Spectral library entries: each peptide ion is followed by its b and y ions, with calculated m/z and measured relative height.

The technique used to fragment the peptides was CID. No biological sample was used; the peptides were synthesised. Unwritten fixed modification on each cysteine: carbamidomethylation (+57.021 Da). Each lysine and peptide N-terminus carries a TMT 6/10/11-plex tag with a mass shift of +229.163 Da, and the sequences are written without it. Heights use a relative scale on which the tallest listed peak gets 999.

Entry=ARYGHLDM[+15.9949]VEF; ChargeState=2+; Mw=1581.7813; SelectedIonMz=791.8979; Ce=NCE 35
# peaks
521.785 999 <b(7)++> | 709.358 714 <b(10)++> | 677.393 571 <b(4)> |
595.303 214 <b(8)++> | 644.837 214 <b(9)++> | 769.344 214 <y(6)> |
1042.563 214 <b(7)> | 563.747 143 <y(9)++>

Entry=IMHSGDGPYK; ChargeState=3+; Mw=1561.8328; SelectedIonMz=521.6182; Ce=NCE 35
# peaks
435.721 999 <b(6)++> | 693.413 839 <y(4)> | 636.392 569 <y(3)> |
464.231 529 <b(7)++> | 611.354 519 <b(3)> | 376.276 480 <y(1)> |
318.700 440 <y(3)++> | 539.339 350 <y(2)> | 349.696 340 <b(4)++> |
476.750 310 <y(7)++> | 474.295 260 <b(2)> | 306.180 210 <b(3)++> |
378.207 190 <b(5)++> | 594.289 180 <b(9)++> | 347.210 150 <y(4)++> |
808.440 120 <y(5)> | 927.456 110 <b(7)> | 865.462 100 <y(6)> |
870.434 100 <b(6)> | 433.234 80 <y(6)++> | 343.254 70 <b(1)> |
404.724 50 <y(5)++> | 698.386 50 <b(4)> | 545.280 40 <y(8)++> |
610.800 40 <y(9)++> | 952.494 40 <y(7)> | 755.407 30 <b(5)> |
270.173 20 <y(2)++>

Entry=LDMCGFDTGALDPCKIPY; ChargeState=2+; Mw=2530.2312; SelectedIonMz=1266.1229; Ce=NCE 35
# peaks
1525.686 999 <b(12)> | 1006.559 809 <y(6)> | 1127.060 609 <b(16)++> |
1070.517 480 <b(15)++> | 1068.469 370 <b(7)> | 1234.670 220 <y(8)> |
1463.777 120 <y(11)> | 1226.538 100 <b(9)> | 458.281 90 <b(2)> |
1410.660 90 <b(11)> | 953.442 80 <b(6)> | 1169.517 80 <b(8)> |
749.352 60 <b(4)> | 806.374 60 <b(5)> | 1121.586 60 <y(7)> |
1297.575 60 <b(10)> | 909.507 50 <y(5)> | 971.966 40 <y(15)++> |
1175.586 40 <b(17)++> | 1362.729 40 <y(10)> | 589.322 30 <b(3)> |
1037.486 30 <y(16)++> | 1578.803 30 <y(12)> | 789.905 20 <y(12)++> |
863.440 20 <y(13)++> | 1094.999 20 <y(17)++> | 1305.707 20 <y(9)> |
1782.770 20 <b(14)> | 653.357 10 <y(9)++> | 1725.872 10 <y(13)>

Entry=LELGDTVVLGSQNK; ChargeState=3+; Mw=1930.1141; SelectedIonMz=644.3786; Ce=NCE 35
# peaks
585.381 999 <b(3)> | 490.319 738 <y(2)> | 618.377 579 <y(3)> |
762.431 536 <y(5)> | 376.276 449 <y(1)> | 1056.614 362 <b(8)> |
957.545 304 <b(7)> | 705.409 275 <y(4)> | 794.941 275 <y(13)++> |
438.261 174 <y(6)++> | 1169.698 174 <b(9)> | 858.477 130 <b(6)> |
730.420 116 <y(12)++> | 875.515 116 <y(6)> | 381.719 87 <y(5)++> |
974.583 87 <y(7)> | 353.208 72 <y(4)++> | 472.297 72 <b(2)> |
757.429 72 <b(5)> | 343.254 58 <b(1)> | 487.795 58 <y(7)++> |
537.329 58 <y(8)++> | 309.692 43 <y(3)++> | 673.878 43 <y(11)++> |
1226.719 43 <b(10)> | 587.853 29 <y(9)++>

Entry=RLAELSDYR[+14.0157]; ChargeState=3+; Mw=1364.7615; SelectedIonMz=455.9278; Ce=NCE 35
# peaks
507.793 999 <b(7)++> | 352.198 430 <y(2)> | 350.221 20 <b(4)++> |
499.355 20 <b(2)>

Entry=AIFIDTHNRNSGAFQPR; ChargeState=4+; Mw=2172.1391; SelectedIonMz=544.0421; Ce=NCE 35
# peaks
462.232 999 <y(12)+++> | 789.471 360 <b(5)> | 561.360 250 <b(3)> |
573.792 240 <y(10)++> | 500.270 210 <b(11)+++> | 642.321 210 <y(11)++> |
428.550 190 <y(11)+++> | 750.359 180 <y(13)++> | 516.770 170 <y(9)++> |
519.277 130 <b(12)+++> | 692.845 110 <y(12)++> | 414.291 90 <b(2)> |
675.357 80 <y(6)> | 674.444 70 <b(4)> | 272.172 50 <y(2)> |
400.230 50 <y(3)> | 514.292 50 <b(7)++> | 618.336 50 <y(5)> |
806.901 50 <y(14)++> | 813.931 50 <b(13)++> | 471.260 40 <b(10)+++> |
591.979 40 <b(14)+++> | 634.666 40 <b(15)+++> | 890.518 40 <b(6)> |
547.299 30 <y(4)> | 667.016 30 <b(16)+++> | 274.153 20 <y(4)++> |
301.207 20 <b(1)> | 433.245 20 <b(9)+++> | 538.269 20 <y(14)+++> |
571.314 20 <b(8)++> | 587.292 20 <y(15)+++> | 624.987 20 <y(16)+++> |
706.386 20 <b(10)++> | 778.413 20 <b(12)++> | 175.119 10 <y(1)> |
438.720 10 <y(8)++> | 762.389 10 <y(7)> | 876.432 10 <y(8)> |
887.465 10 <b(14)++>

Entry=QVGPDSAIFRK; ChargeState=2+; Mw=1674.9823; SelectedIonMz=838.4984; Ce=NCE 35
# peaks
950.598 999 <y(6)> | 726.398 849 <b(5)> | 1219.700 360 <y(9)> |
659.888 310 <y(10)++> | 358.229 280 <b(1)> | 1318.768 270 <y(10)> |
457.297 180 <b(2)> | 376.276 170 <y(1)> | 475.803 160 <y(6)++> |
1300.721 140 <b(10)> | 1162.678 130 <y(8)> | 514.319 120 <b(3)> |
650.864 90 <b(10)++> | 610.353 60 <y(9)++> | 679.445 50 <y(3)> |
792.529 50 <y(4)> | 997.552 50 <b(8)> | 863.566 40 <y(5)> |
884.468 40 <b(7)> | 532.377 30 <y(2)> | 813.430 30 <b(6)> |
1144.620 30 <b(9)> | 581.843 20 <y(8)++> | 1065.625 20 <y(7)> |
611.371 10 <b(4)>

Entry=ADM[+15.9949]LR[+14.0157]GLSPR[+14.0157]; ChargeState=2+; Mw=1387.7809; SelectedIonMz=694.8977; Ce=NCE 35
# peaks
487.284 999 <y(8)++> | 416.234 480 <b(2)> | 676.354 290 <b(4)> |
543.325 270 <y(5)> | 973.561 240 <y(8)> | 544.798 160 <y(9)++> |
286.187 100 <y(2)> | 846.471 100 <b(5)> | 563.270 80 <b(3)> |
600.834 70 <b(9)++> | 1200.661 70 <b(9)> | 373.219 60 <y(3)> |
486.303 60 <y(4)> | 301.207 40 <b(1)> | 357.224 40 <y(6)++> |
826.526 40 <y(7)> | 1016.576 40 <b(7)> | 1103.608 40 <b(8)> |
413.767 30 <y(7)++> | 552.308 30 <b(8)++> | 903.492 30 <b(6)> |
713.442 20 <y(6)> | 1088.588 20 <y(9)> | 423.739 10 <b(5)++> |
452.250 10 <b(6)++>